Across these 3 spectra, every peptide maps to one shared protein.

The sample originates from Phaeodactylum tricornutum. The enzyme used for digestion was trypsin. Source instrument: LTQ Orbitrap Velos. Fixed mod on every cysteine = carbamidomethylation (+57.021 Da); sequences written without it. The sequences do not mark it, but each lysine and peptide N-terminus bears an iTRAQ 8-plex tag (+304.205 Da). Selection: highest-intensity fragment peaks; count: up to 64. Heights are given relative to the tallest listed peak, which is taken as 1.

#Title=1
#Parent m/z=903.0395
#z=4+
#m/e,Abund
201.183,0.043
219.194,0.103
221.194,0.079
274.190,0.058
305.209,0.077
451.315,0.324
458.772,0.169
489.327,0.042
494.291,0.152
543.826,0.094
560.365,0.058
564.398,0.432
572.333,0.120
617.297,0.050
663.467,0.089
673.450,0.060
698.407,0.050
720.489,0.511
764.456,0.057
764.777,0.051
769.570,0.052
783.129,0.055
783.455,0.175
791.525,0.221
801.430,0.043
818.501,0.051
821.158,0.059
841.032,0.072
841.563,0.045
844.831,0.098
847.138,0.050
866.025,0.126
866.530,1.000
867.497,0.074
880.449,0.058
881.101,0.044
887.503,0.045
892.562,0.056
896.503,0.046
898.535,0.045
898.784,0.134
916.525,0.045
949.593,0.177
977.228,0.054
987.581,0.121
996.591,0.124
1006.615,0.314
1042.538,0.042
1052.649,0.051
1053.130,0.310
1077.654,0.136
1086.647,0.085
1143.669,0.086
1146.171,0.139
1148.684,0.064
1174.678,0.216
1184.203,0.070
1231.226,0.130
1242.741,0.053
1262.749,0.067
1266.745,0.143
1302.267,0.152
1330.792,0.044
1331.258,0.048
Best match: ALALGADAVGVGKPYLWGLAAGGTAGVIK
Assignment confidence: very high, 99%
Other candidates: none
Fragment matches: y2-NH3++ at 274.190 | intact tag at 305.209 | y1 at 451.315 | b2 at 489.327 | b3 at 560.365 | y2 at 564.398 | y3 at 663.467 | b4 at 673.450 | y4 at 720.489 | y5 at 791.525 | b13++ at 866.530 | y6 at 892.562 | y22+++ at 898.535 | precursor-NH3++++ at 898.784 | b7 at 916.525 | y7 at 949.593 | b8 at 987.581 | b15++ at 996.591 | y8 at 1006.615 | b16++ at 1053.130 | y9 at 1077.654 | b9 at 1086.647 | b10 at 1143.669 | b17++ at 1146.171 | y10 at 1148.684 | b18++ at 1174.678 | y18++ at 1184.203 | b19++ at 1231.226 | b11 at 1242.741 | b20++ at 1266.745 | b21++ at 1302.267 | b22++ at 1330.792

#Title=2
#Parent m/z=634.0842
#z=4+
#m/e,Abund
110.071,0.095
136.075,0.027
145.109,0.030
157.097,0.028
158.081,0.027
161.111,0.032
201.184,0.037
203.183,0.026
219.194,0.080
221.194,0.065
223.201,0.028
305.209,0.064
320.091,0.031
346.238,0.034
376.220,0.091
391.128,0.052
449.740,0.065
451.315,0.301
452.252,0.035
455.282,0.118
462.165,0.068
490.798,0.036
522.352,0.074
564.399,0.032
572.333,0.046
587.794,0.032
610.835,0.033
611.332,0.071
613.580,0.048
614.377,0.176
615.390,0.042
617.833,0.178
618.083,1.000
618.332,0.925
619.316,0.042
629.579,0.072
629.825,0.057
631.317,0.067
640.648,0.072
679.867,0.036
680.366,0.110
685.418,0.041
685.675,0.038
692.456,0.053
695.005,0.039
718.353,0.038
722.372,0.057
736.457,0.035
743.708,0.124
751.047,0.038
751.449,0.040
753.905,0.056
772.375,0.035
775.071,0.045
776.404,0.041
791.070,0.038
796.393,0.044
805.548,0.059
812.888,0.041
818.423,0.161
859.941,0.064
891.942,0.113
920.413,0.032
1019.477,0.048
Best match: GKDAYSEFEM[Oxidation]HYK
Assignment confidence: very high, 99%
Other candidates: none
Fragment matches: H immonium at 110.071 | Y immonium at 136.075 | intact tag at 305.209 | y3++ at 376.220 | y4++ at 449.740 | y1 at 451.315 | b3++ at 455.282 | b4++ at 490.798 | b5++ at 572.333 | y6++ at 587.794 | y2 at 614.377 | precursor-CH4SO++++ at 618.083 | precursor-CH4SO++++ iso1 at 618.332 | precursor-H2O++++ at 629.579 | precursor-NH3++++ at 629.825 | b11+++ at 640.648 | b7++ at 680.366 | b12+++ at 695.005 | b8++ at 753.905 | y10++ at 812.888 | b9++ at 818.423 | b10++ at 891.942

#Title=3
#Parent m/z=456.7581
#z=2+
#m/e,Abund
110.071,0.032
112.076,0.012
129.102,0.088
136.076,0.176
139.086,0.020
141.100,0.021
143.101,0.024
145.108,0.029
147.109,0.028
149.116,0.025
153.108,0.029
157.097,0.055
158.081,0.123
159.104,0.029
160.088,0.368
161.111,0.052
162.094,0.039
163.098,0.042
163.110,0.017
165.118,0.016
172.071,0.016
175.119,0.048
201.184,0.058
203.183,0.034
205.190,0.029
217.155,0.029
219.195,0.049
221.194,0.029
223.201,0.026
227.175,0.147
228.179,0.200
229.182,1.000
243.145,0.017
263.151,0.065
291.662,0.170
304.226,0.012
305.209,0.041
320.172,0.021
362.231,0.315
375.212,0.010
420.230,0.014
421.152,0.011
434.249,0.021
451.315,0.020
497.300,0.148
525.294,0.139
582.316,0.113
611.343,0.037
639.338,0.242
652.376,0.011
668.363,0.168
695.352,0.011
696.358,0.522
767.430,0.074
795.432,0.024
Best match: GYGGGVV
Assignment confidence: very high, 99%
Other candidates: none
Fragment matches: Y immonium at 136.076 | int. GGG at 172.071 | y2 at 217.155 | intact tag at 305.209 | b1 at 362.231 | a2 at 497.300 | b2 at 525.294 | b3 at 582.316 | a4 at 611.343 | b4 at 639.338 | a5 at 668.363 | b5 at 696.358 | a6 at 767.430 | b6 at 795.432

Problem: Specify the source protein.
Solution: FMN hydroxy acid dehydrogenase domain-containing protein (PTTT1_LOCUS47036, A0A8J9SF58).

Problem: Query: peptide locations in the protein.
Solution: GKDAYSEFEMHYK (19-31), ALALGADAVGVGKPYLWGLAAGGTAGVIK (296-324), GYGGGVV (375-381).

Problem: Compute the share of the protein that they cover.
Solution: Covered: 49 of 381 residues = 13%.